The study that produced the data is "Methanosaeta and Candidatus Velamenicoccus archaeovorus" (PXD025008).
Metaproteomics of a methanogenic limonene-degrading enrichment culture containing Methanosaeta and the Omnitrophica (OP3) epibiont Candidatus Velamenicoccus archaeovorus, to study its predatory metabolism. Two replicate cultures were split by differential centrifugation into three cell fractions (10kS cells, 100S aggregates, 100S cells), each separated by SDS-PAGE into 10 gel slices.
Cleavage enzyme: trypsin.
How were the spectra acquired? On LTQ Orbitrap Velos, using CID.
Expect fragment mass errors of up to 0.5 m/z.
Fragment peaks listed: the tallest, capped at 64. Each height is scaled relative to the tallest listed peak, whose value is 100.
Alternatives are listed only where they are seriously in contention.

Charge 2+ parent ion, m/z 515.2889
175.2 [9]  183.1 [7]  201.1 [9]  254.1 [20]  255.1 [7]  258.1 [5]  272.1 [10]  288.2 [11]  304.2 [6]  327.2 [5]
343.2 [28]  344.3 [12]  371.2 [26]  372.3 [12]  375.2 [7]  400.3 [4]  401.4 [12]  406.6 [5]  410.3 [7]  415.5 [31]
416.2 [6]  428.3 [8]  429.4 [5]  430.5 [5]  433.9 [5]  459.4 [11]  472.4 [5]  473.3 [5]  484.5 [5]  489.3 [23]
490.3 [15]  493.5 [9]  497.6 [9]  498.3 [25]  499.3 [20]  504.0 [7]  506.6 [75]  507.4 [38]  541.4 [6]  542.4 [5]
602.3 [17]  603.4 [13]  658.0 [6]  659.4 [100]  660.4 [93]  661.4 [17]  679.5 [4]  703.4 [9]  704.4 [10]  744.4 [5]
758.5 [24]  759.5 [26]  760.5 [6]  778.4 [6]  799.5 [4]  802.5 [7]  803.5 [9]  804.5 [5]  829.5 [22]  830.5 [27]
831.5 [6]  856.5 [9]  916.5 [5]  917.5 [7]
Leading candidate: LSAVGLNAER (confidence 99%)
PTMs: none
Chemical formula: C43H76N14O15
Calculated monoisotopic mass: 1028.5615 Da
Precursor mass error: +1.7 ppm
Bonds covered: 9 of 9
Stretches of unproven order: none
Fragment assignments:
- y1, 175.2
- b2, 201.1
- b3-H2O, 254.1
- b3, 272.1
- y2, 304.2
- a4, 343.2
- b4, 371.2
- y3, 375.2
- a5, 400.3
- b5-H2O, 410.3
- y8²⁺, 415.5
- b5, 428.3
- y4, 489.3
- precursor-H2O²⁺, 506.6
- b6, 541.4
- y5, 602.3
- y6, 659.4
- y7, 758.5
- y8, 829.5
- y9, 916.5